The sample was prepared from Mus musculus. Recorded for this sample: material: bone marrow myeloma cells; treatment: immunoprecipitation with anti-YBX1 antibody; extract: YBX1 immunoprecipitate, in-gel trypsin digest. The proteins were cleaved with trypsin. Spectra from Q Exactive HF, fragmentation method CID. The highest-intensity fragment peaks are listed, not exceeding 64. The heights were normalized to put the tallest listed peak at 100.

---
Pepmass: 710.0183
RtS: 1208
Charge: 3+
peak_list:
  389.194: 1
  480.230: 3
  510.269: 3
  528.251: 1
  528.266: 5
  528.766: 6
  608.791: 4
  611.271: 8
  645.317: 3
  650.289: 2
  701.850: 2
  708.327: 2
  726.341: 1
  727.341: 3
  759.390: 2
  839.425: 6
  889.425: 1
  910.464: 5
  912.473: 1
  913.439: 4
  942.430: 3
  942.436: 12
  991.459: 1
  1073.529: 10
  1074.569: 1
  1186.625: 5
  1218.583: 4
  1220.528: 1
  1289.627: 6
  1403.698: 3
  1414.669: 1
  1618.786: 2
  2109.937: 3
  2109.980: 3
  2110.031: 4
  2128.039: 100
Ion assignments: y4 (510.269); y6 +TD (726.341); y7 +I (839.425); y8 +A (910.464); y9 +Y (1073.529); y10 +I (1186.625); y13++ +PPH (759.390); y15++ +EM (889.425); b3 +(+57.02)-RHE (480.230); b4 +M (611.271); b5 +P (708.327); b7 +PH (942.436); b8++ +I (528.266); b9 +Y (1218.583); b10 +A (1289.627); b10++ (645.317); b11++ +I (701.850); b13 +TD (1618.786); y12-NH3 (1403.698); precursor (2128.039); b8++ isotope (528.766)
What it could be:
1. (+57.02)-RHEMPPHIYAITDTAYR 0.35
2. RH(+57.02)EMPPHIYAITDTAYR 0.30
3. something else 0.35